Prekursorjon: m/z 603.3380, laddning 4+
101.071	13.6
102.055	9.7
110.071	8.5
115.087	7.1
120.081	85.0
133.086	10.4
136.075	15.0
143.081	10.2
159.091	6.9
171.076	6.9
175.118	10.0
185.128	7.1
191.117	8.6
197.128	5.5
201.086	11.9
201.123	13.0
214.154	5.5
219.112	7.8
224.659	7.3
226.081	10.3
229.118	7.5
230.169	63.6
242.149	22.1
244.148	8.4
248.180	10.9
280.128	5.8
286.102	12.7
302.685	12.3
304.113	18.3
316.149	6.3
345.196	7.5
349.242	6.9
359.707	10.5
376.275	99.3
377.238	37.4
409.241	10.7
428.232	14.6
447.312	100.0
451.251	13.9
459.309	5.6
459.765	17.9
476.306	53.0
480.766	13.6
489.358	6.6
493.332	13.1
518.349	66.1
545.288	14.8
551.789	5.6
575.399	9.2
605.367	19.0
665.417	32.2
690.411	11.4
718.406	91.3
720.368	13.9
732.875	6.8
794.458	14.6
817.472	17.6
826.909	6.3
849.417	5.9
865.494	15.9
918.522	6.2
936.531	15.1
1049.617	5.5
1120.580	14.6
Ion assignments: y1 +K[TMT6plex] (376.275), y2 +A (447.312), y3 +A (518.349), y4 +F (665.417), y5 +E (794.458), y6 +A (865.494), y7 +A (936.531), y8 +L (1049.617), b1 +[TMT6plex]-F (377.238), b2 +V (476.306), b4 +QN (718.406), b5 +V (817.472), b6 +T (918.522), b8 +SD (1120.580), y7-18^2+ (459.765), a1 (349.242), a4 (690.411), internal AA-28 (115.087), internal AA (143.081), internal LA (185.128), internal FA-28 (191.117), internal AE (201.086), internal VT (201.123), internal LQ-28 (214.154), internal FA (219.112), internal DL (229.118), internal LQ (242.149), internal TSD-18 (286.102), internal TSD (304.113), internal SDL (316.149), imm(Q) (101.071), imm(E) (102.055), imm(F) (120.081), tag ion (230.169)
Peptide: [TMT6plex]-FVQNVTSDLQLAAEFAAK[TMT6plex]
ID confidence: firm
Modified residues: a TMT 6/10/11-plex tag on the N-terminus and a TMT 6/10/11-plex tag on K18
Chemical formula: C104[13C]8H178N24[15N]2O32
Theoretical neutral mass: 2409.3310 Da
Explained intensity: 76%
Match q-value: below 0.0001
Taxon: Mus musculus
Order taken from the database: Q3-N4, S7-D8, L9-Q10

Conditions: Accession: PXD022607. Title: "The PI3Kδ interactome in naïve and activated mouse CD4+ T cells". Sample: Mus musculus. Proteins were proteolysed with trypsin. Fragmentation by HCD; spectra measured on Q Exactive Plus.